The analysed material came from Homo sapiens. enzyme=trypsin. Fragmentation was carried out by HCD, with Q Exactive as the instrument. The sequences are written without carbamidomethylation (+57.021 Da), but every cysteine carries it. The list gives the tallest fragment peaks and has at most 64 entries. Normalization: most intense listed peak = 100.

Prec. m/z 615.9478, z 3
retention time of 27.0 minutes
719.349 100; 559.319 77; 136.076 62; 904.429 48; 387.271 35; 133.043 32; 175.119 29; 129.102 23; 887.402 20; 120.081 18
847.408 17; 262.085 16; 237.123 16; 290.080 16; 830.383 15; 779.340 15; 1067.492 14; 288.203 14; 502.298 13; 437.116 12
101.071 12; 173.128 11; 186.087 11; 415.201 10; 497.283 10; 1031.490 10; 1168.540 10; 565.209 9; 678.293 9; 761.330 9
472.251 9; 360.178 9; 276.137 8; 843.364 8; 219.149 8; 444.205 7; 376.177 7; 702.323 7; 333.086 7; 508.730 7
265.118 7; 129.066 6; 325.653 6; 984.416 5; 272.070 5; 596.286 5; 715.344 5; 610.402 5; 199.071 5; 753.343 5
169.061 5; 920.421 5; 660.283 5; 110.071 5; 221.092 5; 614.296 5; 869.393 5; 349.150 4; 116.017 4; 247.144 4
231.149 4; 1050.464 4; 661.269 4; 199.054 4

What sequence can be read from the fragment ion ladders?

The uncharged mass of the precursor at m/z 615.9478 (3+) is 1844.822 Da.

Reading from the C-terminal end, the y series starts at water plus a proton (19.018):
y1 175.119: +156.101 = R
y2 288.203: +113.084 = L/I
y3 387.271: +99.068 = V
y4 502.298: +115.027 = D
y5 559.319: +57.021 = G
y6 719.349: +160.030 = C(+57.02)
y7 847.408: +128.059 = Q
y8 904.429: +57.021 = G
y9 1067.492: +163.063 = Y
y10 1168.540: +101.048 = T
Step from the final y ion to the whole peptide (MH+): 677.29 = a stretch that the mass alone does not identify

With a proton (1.007) as the starting point, the b ladder from the N-terminus reads:
b2 290.080: +289.073 = possibly C(+57.02) + E (order not shown)
b3 437.116: +147.036 = M(+15.99)
b4 565.209: +128.093 = K
b5 678.293: +113.084 = L/I
b6 779.340: +101.047 = T

These steps get as far as [289.073 Da]M(ox)KLTYGQCGDVLR, leaving the gaps open. L stands for leucine or isoleucine, which have the same mass.

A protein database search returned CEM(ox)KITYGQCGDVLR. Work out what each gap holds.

Gap 289.073 -> C(cam)E (289.073)
Calculated mass 1844.822 Da; observed 1844.822 Da.

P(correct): 99%
Assignments: 175.119 -> y1 | 288.203 -> y2 | 387.271 -> y3 | 502.298 -> y4 | 559.319 -> y5 | 719.349 -> y6 | 360.178 -> y6 2+ | 847.408 -> y7 | 904.429 -> y8 | 1067.492 -> y9 | 1168.540 -> y10 | 290.080 -> b2 | 437.116 -> b3 | 565.209 -> b4 | 678.293 -> b5 | 779.340 -> b6 | 702.323 -> y6-NH3 | 830.383 -> y7-NH3 | 415.201 -> y7-H2O 2+ | 887.402 -> y8-NH3 | 444.205 -> y8-NH3 2+ | 1050.464 -> y9-NH3 | 272.070 -> b2-H2O | 614.296 -> b5-CH4SO | 660.283 -> b5-H2O | 661.269 -> b5-NH3 | 715.344 -> b6-CH4SO | 761.330 -> b6-H2O | 133.043 -> a1 | 262.085 -> a2 | 186.087 -> int GQ | 221.092 -> int YG | 237.123 -> int TY-CO | 265.118 -> int TY | 276.137 -> int M(ox)K | 333.086 -> int CGD | 349.150 -> int YGQ | 101.071 -> immonium Q | 136.076 -> immonium Y